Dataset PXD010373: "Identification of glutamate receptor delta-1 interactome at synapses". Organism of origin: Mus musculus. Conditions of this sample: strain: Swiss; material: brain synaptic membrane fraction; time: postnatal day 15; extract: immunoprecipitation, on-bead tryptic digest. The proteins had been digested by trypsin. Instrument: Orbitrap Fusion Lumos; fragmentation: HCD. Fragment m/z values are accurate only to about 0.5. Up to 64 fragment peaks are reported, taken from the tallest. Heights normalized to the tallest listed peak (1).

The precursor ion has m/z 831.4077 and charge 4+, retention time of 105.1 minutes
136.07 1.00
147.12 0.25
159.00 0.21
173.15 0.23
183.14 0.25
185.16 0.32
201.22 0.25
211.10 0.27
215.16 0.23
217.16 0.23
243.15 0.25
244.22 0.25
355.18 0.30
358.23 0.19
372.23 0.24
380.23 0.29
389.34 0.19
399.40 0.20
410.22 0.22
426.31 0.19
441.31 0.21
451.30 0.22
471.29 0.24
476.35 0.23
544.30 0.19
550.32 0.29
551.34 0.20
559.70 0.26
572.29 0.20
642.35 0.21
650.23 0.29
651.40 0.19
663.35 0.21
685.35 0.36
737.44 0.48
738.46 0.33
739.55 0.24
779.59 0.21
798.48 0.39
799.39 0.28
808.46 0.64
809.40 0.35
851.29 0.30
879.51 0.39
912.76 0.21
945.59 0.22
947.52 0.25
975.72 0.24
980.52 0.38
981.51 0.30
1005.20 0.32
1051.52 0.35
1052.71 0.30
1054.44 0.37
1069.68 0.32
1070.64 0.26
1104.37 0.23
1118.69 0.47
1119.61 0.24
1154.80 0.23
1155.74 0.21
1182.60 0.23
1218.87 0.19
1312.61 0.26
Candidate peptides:
1) IEEVLMTAQAVEEERSSTMQYVILMYMK (99%)
Modifications: none; Molecular formula: C144H236N34O47S4; Organism: Mus musculus; Residues the ladder does not order: I1-E2, L5-A8, E13-V22, Y26-M27
Assignments:
136.07 1.00 = Y immonium
147.12 0.25 = y1
159.00 0.21 = ?
173.15 0.23 = ?
183.14 0.25 = ?
185.16 0.32 = ?
201.22 0.25 = ?
211.10 0.27 = ?
215.16 0.23 = a2
217.16 0.23 = ?
243.15 0.25 = b2
244.22 0.25 = ?
355.18 0.30 = ?
358.23 0.19 = ?
372.23 0.24 = b3
380.23 0.29 = ?
389.34 0.19 = ?
399.40 0.20 = ?
410.22 0.22 = ?
426.31 0.19 = ?
441.31 0.21 = y3
451.30 0.22 = ?
471.29 0.24 = b4
476.35 0.23 = ?
544.30 0.19 = ?
550.32 0.29 = ?
551.34 0.20 = ?
559.70 0.26 = ?
572.29 0.20 = y4
642.35 0.21 = ?
650.23 0.29 = ?
651.40 0.19 = ?
663.35 0.21 = ?
685.35 0.36 = y5
737.44 0.48 = ?
738.46 0.33 = ?
739.55 0.24 = ?
779.59 0.21 = ?
798.48 0.39 = y6
799.39 0.28 = ?
808.46 0.64 = ?
809.40 0.35 = ?
851.29 0.30 = ?
879.51 0.39 = y7-H2O
912.76 0.21 = ?
945.59 0.22 = ?
947.52 0.25 = ?
975.72 0.24 = ?
980.52 0.38 = ?
981.51 0.30 = ?
1005.20 0.32 = y16 2+
1051.52 0.35 = ?
1052.71 0.30 = ?
1054.44 0.37 = ?
1069.68 0.32 = y17 2+
1070.64 0.26 = ?
1104.37 0.23 = ?
1118.69 0.47 = y18 2+
1119.61 0.24 = ?
1154.80 0.23 = y19 2+
1155.74 0.21 = ?
1182.60 0.23 = ?
1218.87 0.19 = y20 2+
1312.61 0.26 = ?